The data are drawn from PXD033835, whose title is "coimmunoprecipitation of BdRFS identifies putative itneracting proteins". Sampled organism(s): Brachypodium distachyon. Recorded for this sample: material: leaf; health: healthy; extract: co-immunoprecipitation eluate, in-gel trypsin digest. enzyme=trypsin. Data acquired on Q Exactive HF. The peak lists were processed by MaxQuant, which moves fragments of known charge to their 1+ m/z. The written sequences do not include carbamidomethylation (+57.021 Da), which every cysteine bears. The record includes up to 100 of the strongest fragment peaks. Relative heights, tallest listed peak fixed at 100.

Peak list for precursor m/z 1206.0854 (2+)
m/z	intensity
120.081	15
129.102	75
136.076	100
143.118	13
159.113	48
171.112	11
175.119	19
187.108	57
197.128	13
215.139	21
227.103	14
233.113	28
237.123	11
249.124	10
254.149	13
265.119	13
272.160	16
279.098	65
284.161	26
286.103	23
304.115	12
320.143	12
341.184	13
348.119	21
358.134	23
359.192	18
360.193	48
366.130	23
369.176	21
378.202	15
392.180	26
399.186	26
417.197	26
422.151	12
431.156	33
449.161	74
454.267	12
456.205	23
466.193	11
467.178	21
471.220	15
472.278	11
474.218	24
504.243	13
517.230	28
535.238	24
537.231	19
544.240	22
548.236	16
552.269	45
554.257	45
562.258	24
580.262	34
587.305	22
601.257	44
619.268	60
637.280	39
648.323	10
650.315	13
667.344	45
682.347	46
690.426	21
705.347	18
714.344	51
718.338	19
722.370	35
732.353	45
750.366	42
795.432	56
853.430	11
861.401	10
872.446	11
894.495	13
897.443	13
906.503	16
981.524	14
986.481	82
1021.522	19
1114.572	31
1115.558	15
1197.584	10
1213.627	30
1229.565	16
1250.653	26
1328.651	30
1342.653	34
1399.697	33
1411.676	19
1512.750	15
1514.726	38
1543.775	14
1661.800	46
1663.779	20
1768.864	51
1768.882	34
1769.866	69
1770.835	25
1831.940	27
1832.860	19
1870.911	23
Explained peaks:
233.113	y2 +VD
320.143	y3 +S
986.481	y10
1114.572	y11 +K
1213.627	y12 +V
1328.651	y13 +D
1399.697	y14 +A
1514.726	y15 +D
1661.800	y16 +F
279.098	b2 +YD
366.130	b3 +S
467.178	b4 +T
580.262	b5 +L
637.280	b6 +G
750.366	b7 +I
897.443	b8 +F
1115.558	y22-H2O++
348.119	b3-H2O
449.161	b4-H2O
562.258	b5-H2O
619.268	b6-H2O
732.353	b7-H2O
552.269	a5
722.370	a7
1197.584	precursor-NH3++
254.149	internal PVG
272.160	internal TLG
286.103	internal DST-H2O
304.115	internal DST
358.134	internal GDNA
359.192	internal STLG
369.176	internal PVGD
417.197	internal DSTL
554.257	internal PVGDNA
120.081	immonium F
136.076	immonium Y
Match: YDSTLGIFDADVKPVGDNAISVD (prob. 0.99)
Formula: C106H163N25O39
Calculated monoisotopic mass: 2410.1540 Da
Precursor error: +0.9 ppm
Bond coverage: 14 of 22
From protein: Glyceraldehyde-3-phosphate dehydrogenase (LOC100846055, A0A0Q3GPX9)
Protein positions: 123-145
Taxon: Brachypodium distachyon